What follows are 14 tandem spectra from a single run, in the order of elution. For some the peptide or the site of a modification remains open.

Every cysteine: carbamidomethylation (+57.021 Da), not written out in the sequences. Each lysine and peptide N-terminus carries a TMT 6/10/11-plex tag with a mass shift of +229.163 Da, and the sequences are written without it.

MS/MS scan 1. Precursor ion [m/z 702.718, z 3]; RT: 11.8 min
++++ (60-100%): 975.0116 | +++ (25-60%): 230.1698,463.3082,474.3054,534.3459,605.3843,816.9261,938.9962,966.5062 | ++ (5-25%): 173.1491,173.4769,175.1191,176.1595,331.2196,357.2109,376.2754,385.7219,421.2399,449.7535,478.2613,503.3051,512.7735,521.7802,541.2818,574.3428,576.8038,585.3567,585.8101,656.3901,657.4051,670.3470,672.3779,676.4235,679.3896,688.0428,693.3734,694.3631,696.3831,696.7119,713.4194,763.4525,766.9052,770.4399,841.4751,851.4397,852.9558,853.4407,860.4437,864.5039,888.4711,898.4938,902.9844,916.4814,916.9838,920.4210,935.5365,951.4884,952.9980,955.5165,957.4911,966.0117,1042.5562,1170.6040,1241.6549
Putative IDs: {"VAGGAAGGAGGSGAATSAAASK via the M+1 peak": "99%"}
Stretches of unproven order: V1-A2, G3-A5, G13-A14
Peaks accounted for: y(4) 605.3843, tag ion 230.1698, y(2) 463.3082, y(3) 534.3459, y(6) 763.4525, prec-17(3+) 696.7119, b(9) 841.4751, y(5) 676.4235, y(1) 376.2754, y(7) 864.5039, b(6) 656.3901, b(8) 770.4399, b(11) 955.5165, y(8) 935.5365, b(10) 898.4938, b(7) 713.4194, b(5) 585.3567, prec-18(3+) 696.3831, b(14) 1170.6040, y(20)(2+) 853.4407, b(12) 1042.5562, b(15) 1241.6549

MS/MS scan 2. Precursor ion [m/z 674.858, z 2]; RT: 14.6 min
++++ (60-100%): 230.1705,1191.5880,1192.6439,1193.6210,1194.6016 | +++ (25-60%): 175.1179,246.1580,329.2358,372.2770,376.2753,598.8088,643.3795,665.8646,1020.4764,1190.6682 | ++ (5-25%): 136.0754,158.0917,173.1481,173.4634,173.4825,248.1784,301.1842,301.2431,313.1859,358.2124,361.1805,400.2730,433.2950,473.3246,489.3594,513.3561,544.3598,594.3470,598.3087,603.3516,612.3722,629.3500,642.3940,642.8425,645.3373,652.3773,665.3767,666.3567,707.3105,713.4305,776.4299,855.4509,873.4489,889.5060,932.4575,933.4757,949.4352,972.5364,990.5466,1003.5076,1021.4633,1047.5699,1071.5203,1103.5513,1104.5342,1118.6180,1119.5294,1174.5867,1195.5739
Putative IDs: {"VALEACTQ(+0.98)AR": "98%"}
Stretches of unproven order: C6-Q8
Peaks accounted for: tag ion 230.1705, y(9) 1020.4764, y(2) 246.1580, a(2) 372.2770, b(1) 329.2358, y(1) 175.1179, b(8) 1103.5513, a(1) 301.2431, y(8) 949.4352, b(4) 642.3940, b(2) 400.2730, b(5) 713.4305, y(6) 707.3105, b(9) 1174.5867, b(3) 513.3561, y(1)-17 158.0917, b(6)-18 855.4509

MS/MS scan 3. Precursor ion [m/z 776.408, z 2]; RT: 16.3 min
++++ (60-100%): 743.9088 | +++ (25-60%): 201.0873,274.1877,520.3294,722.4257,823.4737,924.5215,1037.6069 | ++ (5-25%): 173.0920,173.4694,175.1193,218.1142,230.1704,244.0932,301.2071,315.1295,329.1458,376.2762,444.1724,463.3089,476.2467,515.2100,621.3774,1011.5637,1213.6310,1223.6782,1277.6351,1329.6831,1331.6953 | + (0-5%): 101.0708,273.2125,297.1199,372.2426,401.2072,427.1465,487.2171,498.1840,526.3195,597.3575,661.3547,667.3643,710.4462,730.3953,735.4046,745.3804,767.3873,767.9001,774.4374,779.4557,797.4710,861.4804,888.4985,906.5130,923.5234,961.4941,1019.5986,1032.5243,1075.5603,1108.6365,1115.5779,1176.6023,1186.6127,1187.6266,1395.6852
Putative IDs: {"AAM(+15.99)AALSVDSDVR via the M+1 peak": "90%"}
Stretches of unproven order: S7-D9, S10-D11
Peaks accounted for: prec-64(2+) 743.9088, y(2) 274.1877, b(11)-64 1213.6310, tag ion 230.1704, y(4) 476.2467, y(1) 175.1193, b(11) 1277.6351, b(9)-64 1011.5637, b(1) 301.2071, prec-17(2+) 767.3873, y(10) 1032.5243, b(2) 372.2426, b(5)-64 597.3575, b(9) 1075.5603, y(12)-64 1186.6127, b(5) 661.3547, y(9) 961.4941, a(1) 273.2125, b(4)-64 526.3195, b(6) 774.4374, b(7)-64 797.4710

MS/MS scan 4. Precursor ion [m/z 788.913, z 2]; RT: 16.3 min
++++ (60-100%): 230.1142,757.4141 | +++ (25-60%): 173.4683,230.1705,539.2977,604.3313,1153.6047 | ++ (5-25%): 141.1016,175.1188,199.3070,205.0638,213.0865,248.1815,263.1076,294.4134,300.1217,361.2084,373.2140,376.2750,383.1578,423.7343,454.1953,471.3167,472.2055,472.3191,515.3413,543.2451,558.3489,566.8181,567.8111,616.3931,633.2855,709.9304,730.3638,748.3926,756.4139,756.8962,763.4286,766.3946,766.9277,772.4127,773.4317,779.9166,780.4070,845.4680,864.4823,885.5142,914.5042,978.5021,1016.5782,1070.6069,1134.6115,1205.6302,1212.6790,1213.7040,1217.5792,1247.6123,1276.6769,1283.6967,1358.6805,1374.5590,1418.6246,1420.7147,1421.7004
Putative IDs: {"TALTM(+15.99)TNVGAAAPN": "99%"}
Termini: one end was not made by the enzyme | Stretches of unproven order: T1-L3, V8-G9, P13-N14
Peaks accounted for: y(2) 230.1142, tag ion 230.1705, b(11)-64 1212.6790, prec-17(2+) 780.4070, b(7) 978.5021, b(3) 515.3413, prec-18(2+) 779.9166, b(11) 1276.6769, b(5) 763.4286, b(10) 1205.6302, b(6) 864.4823, y(2)-17 213.0865, b(9) 1134.6115, b(4) 616.3931, b(9)-64 1070.6069

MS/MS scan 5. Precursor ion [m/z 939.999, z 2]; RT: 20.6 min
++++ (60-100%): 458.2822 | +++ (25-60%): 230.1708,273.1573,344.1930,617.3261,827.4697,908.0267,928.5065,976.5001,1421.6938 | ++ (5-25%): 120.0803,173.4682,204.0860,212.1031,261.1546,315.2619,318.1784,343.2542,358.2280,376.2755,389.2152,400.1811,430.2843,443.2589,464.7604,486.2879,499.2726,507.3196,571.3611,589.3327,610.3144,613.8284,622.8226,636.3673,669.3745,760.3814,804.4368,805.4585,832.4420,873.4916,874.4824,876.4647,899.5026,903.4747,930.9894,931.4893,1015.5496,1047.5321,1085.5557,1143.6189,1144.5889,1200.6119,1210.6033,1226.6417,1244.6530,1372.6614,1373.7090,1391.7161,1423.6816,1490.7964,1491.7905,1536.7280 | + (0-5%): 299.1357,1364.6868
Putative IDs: {"LDPNYAPNEEMK": "90%"}
Stretches of unproven order: P3-N4, P7-E9
Peaks accounted for: b(2) 458.2822, y(6) 976.5001, tag ion 230.1708, y(10) 1421.6938, y(1) 376.2755, prec-17(2+) 931.4893, b(1) 343.2542, b(6) 903.4747, b(5) 832.4420, y(7) 1047.5321, y(2) 507.3196, prec-18(2+) 930.9894, y(8) 1210.6033, b(4) 669.3745, y(3) 636.3673, y(11) 1536.7280, a(2) 430.2843, b(10) 1372.6614, a(1) 315.2619

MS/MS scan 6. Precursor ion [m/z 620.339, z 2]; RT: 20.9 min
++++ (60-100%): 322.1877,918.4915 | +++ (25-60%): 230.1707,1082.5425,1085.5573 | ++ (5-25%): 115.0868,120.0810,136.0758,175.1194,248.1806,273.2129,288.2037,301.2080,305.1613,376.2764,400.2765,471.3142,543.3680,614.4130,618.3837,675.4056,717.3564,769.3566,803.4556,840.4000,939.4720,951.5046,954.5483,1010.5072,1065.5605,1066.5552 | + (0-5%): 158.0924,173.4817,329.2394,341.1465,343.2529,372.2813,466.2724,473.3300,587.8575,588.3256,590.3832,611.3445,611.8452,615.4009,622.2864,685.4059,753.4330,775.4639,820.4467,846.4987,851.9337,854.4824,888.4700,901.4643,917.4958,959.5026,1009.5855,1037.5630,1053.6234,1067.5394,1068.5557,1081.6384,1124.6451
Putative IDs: {"AVAFGQN(+0.98)FR": "99%"}
Stretches of unproven order: none
Peaks accounted for: y(2) 322.1877, b(7) 918.4915, tag ion 230.1707, y(1) 175.1194, b(3) 471.3142, b(2) 400.2765, b(4) 618.3837, b(1) 301.2080, imm F 120.0810, y(8) 939.4720, y(7) 840.4000, b(5) 675.4056, y(2)-17 305.1613, b(8)+i 1066.5552, b(6) 803.4556, a(1) 273.2129, b(8) 1065.5605, y(6) 769.3566, a(2) 372.2813, y(1)-17 158.0924, a(6) 775.4639, b(7)-17 901.4643, a(4) 590.3832, a(8) 1037.5630

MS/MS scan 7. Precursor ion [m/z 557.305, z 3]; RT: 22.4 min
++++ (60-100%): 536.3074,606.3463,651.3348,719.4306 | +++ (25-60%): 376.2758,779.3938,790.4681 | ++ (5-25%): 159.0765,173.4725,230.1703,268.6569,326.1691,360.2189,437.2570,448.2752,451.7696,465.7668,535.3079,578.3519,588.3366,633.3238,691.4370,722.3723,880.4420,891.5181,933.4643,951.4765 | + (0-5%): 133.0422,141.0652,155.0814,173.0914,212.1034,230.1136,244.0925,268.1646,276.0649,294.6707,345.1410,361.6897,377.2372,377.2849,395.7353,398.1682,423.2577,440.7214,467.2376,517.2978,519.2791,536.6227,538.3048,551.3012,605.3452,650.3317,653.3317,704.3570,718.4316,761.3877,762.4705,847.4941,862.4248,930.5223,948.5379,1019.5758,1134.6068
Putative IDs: {"FASALATGADCK": "99%"}
Termini: one end was not made by the enzyme | Stretches of unproven order: none
Peaks accounted for: b(4) 606.3463, b(5) 719.4306, y(3) 651.3348, y(2) 536.3074, b(6) 790.4681, y(5) 779.3938, y(1) 376.2758, y(4) 722.3723, y(6) 880.4420, b(3) 535.3079, tag ion 230.1703, internal-AS 159.0765, b(7) 891.5181, y(2)(2+) 268.6569, a(4) 578.3519, y(3)(2+) 326.1691, a(5) 691.4370, b(4)-18 588.3366, y(3)-18 633.3238, y(7)-18 933.4643, b(2) 448.2752, y(7) 951.4765, b(8) 948.5379, internal-TGAD 345.1410, internal-ASA-18 212.1034, internal-ASA 230.1136, b(3)-18 517.2978, internal-AT-18 155.0814, b(8)-18 930.5223, y(7)-18(2+) 467.2376, y(6)(2+) 440.7214, internal-GAD 244.0925, y(5)-18 761.3877, y(6)-18 862.4248, y(4)(2+) 361.6897, b(1) 377.2372, internal-AS-18 141.0652, prec-18(3+) 551.3012, internal-AT 173.0914, imm C(cam) 133.0422, b(9) 1019.5758, a(6) 762.4705, b(10) 1134.6068, internal-DC 276.0649, y(4)-18 704.3570, y(2)-17 519.2791

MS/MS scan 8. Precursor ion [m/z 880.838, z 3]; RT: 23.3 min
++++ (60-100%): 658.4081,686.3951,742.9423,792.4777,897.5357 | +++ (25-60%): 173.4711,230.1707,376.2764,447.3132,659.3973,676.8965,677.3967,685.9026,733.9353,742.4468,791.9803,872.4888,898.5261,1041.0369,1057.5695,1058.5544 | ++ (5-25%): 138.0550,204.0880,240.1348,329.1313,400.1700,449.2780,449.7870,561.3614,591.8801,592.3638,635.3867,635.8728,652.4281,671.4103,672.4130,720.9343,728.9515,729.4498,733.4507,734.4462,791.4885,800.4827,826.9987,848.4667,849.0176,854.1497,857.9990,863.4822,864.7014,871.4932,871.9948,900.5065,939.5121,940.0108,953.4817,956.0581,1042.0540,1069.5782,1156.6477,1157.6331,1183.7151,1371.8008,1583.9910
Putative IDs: {"VKPDQ(+0.98)GVSTLVCPAAPNAK": "95%"}
Stretches of unproven order: V1-D4, Q5-V7
Peaks accounted for: y(4) 658.4081, b(10)(2+) 742.9423, y(7) 897.5357, b(11)(2+) 792.4777, b(9)(2+) 686.3951, b(9)-18(2+) 677.3967, tag ion 230.1707, b(12)(2+) 872.4888, y(2) 447.3132, b(10)-18(2+) 733.9353, y(8) 1057.5695, y(1) 376.2764, y(5) 729.4498, b(4)(2+) 449.7870, b(8)(2+) 635.8728, internal-CPA 329.1313, y(6) 800.4827, b(7)(2+) 592.3638, y(9) 1156.6477, y(7)(2+) 449.2780, b(7) 1183.7151, b(12)-18(2+) 863.4822, b(9) 1371.8008, y(3) 561.3614, internal-PAA 240.1348

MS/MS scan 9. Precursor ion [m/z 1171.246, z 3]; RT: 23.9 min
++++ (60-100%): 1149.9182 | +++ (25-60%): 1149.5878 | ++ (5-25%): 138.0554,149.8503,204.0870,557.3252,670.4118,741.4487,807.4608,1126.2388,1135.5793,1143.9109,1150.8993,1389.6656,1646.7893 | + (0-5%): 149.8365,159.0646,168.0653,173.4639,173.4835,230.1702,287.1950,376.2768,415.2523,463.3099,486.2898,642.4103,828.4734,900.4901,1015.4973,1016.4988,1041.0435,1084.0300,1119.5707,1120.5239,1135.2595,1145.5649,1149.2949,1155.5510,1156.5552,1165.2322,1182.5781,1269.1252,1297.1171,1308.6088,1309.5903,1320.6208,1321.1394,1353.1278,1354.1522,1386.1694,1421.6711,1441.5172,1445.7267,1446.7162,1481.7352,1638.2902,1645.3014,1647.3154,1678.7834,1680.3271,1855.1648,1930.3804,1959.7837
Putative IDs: {"GQAAIASM(+15.99)NLAAVSSATPCRPCEDGTWSK via the M+1 peak": "75%", "GQAAIASM(+15.99)N(+0.98)LAAVSSATPCRPCEDGTWSK": "10%"}
The 1 Da shift has two readings: isotope or deamidation.
Peaks accounted for for the leading candidate: prec-64(3+)+i 1149.9182, prec-64(3+) 1149.5878, y(5) 807.4608, b(5) 670.4118, b(4) 557.3252, b(6) 741.4487, tag ion 230.1702, b(3) 486.2898, b(2) 415.2523, prec-17(3+) 1165.2322, y(1) 376.2768, y(2) 463.3099, y(10)-18 1446.7162, b(7) 828.4734, b(1) 287.1950, y(9) 1308.6088

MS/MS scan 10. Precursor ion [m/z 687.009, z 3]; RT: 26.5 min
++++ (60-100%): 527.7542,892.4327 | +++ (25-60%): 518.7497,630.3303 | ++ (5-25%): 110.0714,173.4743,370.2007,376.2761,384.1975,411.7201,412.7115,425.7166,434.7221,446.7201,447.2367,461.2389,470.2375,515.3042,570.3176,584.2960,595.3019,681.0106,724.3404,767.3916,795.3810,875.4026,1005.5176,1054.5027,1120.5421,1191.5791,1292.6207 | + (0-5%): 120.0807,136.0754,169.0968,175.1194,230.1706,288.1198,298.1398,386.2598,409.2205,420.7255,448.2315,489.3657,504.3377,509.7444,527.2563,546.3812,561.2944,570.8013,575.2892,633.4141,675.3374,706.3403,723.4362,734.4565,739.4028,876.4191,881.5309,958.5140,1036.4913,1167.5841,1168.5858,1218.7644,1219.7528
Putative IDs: {"GVEDHTADIPAEWFSR": "99%"}
Stretches of unproven order: G1-V2, F14-S15
Peaks accounted for: y(7) 892.4327, b(8)(2+) 527.7542, b(4) 630.3303, b(8)-18(2+) 518.7497, b(5)(2+) 384.1975, b(6)(2+) 434.7221, y(8) 1005.5176, y(10) 1191.5791, y(9) 1120.5421, b(6)-18(2+) 425.7166, imm H 110.0714, y(6) 795.3810, b(8) 1054.5027, y(4) 595.3019, y(7)(2+) 446.7201, y(11) 1292.6207, b(5) 767.3916, prec-18(3+) 681.0106, y(5) 724.3404, b(3) 515.3042, b(7)-18(2+) 461.2389, b(7)(2+) 470.2375, y(7)-17 875.4026, b(9)(2+) 584.2960, tag ion 230.1706, internal-PAE 298.1398, internal-TAD 288.1198, y(1) 175.1194, b(9)-18(2+) 575.2892, b(2) 386.2598, b(8)-18 1036.4913, internal-PA 169.0968, imm F 120.0807, b(9)+i 1168.5858, y(3) 409.2205, b(9) 1167.5841

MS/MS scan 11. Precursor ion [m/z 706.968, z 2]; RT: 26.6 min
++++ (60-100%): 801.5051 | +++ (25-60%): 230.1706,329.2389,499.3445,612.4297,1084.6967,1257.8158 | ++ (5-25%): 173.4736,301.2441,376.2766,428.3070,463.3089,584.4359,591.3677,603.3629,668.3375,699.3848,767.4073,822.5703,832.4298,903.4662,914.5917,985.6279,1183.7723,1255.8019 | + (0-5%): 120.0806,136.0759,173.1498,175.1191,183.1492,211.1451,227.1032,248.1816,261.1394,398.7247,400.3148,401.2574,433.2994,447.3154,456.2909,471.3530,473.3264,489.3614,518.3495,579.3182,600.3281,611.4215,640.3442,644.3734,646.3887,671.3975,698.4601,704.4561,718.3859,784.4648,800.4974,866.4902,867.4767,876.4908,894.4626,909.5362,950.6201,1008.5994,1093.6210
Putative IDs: {"VVALPIQSK": "99%"}
Termini: one end was not made by the enzyme | Stretches of unproven order: none
Peaks accounted for: y(5) 801.5051, b(4) 612.4297, b(3) 499.3445, tag ion 230.1706, b(1) 329.2389, y(8) 1084.6967, y(7) 985.6279, b(2) 428.3070, y(1) 376.2766, y(6) 914.5917, y(2) 463.3089, a(1) 301.2441, y(3) 591.3677, a(4) 584.4359, b(6) 822.5703, y(4) 704.4561, internal-LP 211.1451, a(2) 400.3148, b(7) 950.6201, a(3) 471.3530, y(5)(2+) 401.2574, prec-17(2+) 698.4601, internal-LP-28 183.1492

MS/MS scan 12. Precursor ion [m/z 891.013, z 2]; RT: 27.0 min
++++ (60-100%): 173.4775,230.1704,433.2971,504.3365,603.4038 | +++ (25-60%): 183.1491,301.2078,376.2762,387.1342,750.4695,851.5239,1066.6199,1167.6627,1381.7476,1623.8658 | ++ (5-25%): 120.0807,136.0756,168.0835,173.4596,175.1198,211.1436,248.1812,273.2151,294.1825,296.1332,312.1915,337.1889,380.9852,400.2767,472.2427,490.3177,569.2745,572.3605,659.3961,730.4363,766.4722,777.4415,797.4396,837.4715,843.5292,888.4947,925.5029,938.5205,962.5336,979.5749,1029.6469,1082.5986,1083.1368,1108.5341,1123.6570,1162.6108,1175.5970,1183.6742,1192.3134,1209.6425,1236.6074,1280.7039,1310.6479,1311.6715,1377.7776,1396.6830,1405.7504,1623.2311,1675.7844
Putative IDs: {"AVTASAITW(+31.99)SVGK": "85%", "other": "15%"}
Stretches of unproven order: S10-V11
Peaks accounted for: tag ion 230.1704, y(2) 433.2971, y(1) 376.2762, b(1) 301.2078, y(11) 1381.7476, y(6) 938.5205, b(5) 659.3961, b(6) 730.4363, b(2) 400.2767, b(4) 572.3605, b(7) 843.5292, b(12) 1405.7504, y(10) 1280.7039, y(5) 837.4715, b(9) 1162.6108, a(1) 273.2151

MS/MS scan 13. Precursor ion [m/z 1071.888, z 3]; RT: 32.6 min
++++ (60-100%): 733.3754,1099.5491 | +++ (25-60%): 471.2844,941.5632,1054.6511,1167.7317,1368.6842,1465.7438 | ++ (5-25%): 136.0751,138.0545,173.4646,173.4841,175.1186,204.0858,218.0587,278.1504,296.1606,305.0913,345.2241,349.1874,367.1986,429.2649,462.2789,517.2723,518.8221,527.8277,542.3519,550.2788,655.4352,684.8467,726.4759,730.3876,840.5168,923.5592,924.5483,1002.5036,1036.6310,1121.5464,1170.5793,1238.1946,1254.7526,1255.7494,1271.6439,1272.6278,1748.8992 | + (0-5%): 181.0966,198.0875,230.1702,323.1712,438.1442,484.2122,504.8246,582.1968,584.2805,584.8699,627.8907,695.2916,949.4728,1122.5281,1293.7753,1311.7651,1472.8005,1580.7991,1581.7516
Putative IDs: {"AQILANTILSGCYNPPTAPGSQNVGN(+0.98)AVR": "95%"}
Stretches of unproven order: A1-Q2, C12-N14, G20-Q22, N23-V24, G25-N26, A27-V28
Peaks accounted for: y(11) 1099.5491, y(15)(2+) 733.3754, y(15) 1465.7438, b(8) 1054.6511, b(7) 941.5632, b(9) 1167.7317, y(14) 1368.6842, b(4) 655.4352, b(5) 726.4759, y(3) 345.2241, b(3) 542.3519, b(6) 840.5168, y(12) 1170.5793, b(7)-18 923.5592, y(11)(2+) 550.2788, b(8)-18 1036.6310, b(10)+i 1255.7494, y(5) 517.2723, y(1) 175.1186, internal-PPTA 367.1986, b(10) 1254.7526, imm Y 136.0751, y(7) 730.3876, y(13) 1271.6439, internal-PPT-18 278.1504, y(14)(2+) 684.8467, b(2) 429.2649, b(7)-17 924.5483, y(10) 1002.5036, b(14) 1748.8992, internal-PPT 296.1606, internal-GC 218.0587, internal-SGC 305.0913, b(11)-18 1293.7753, b(11) 1311.7651, tag ion 230.1702, internal-CYN 438.1442, internal-PGSQN 484.2122

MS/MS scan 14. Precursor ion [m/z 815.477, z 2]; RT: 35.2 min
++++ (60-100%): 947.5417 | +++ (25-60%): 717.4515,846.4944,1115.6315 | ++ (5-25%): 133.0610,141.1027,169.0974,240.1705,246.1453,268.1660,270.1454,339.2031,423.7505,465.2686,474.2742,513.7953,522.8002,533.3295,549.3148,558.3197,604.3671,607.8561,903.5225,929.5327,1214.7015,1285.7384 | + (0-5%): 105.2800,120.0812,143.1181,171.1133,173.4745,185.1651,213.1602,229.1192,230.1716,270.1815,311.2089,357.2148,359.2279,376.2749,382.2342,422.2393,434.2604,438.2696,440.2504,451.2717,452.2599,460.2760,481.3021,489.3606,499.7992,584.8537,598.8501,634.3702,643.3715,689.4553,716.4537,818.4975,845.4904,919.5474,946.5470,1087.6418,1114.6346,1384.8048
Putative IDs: {"GFVALETPAVAVLN": "99%"}
Termini: one end was not made by the enzyme | Stretches of unproven order: G1-F2, P8-A9
Peaks accounted for: b(7) 947.5417, b(6) 846.4944, b(9) 1115.6315, b(5) 717.4515, b(7)-18 929.5327, b(4) 604.3671, internal-PA 169.0974, internal-PAV 268.1660, internal-PAVA 339.2031, b(11) 1285.7384, y(2) 246.1453, b(3) 533.3295, b(10) 1214.7015, y(1) 133.0610, internal-TPA 270.1454, internal-PA-28 141.1027, a(7) 919.5474, internal-VA 171.1133, internal-VL 213.1602, b(2) 434.2604, internal-VL-28 185.1651, y(2)-17 229.1192, internal-PAVAV 438.2696, tag ion 230.1716, imm F 120.0812, internal-VAV 270.1815, internal-VA-28 143.1181, a(6) 818.4975, a(5) 689.4553, b(12) 1384.8048, a(9) 1087.6418

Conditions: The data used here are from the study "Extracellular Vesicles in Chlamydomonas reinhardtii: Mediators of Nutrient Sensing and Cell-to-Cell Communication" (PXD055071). Sample species: Chlamydomonas reinhardtii. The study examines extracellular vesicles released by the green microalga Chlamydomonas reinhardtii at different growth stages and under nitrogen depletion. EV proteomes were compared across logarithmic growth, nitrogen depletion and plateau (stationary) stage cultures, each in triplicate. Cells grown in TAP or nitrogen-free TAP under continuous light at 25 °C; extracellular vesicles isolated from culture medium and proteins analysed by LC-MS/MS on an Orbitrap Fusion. The sample: material: extracellular vesicles from culture medium. Proteolysis: trypsin. The peptide ions were fragmented by HCD; the mass spectrometer was Orbitrap Fusion.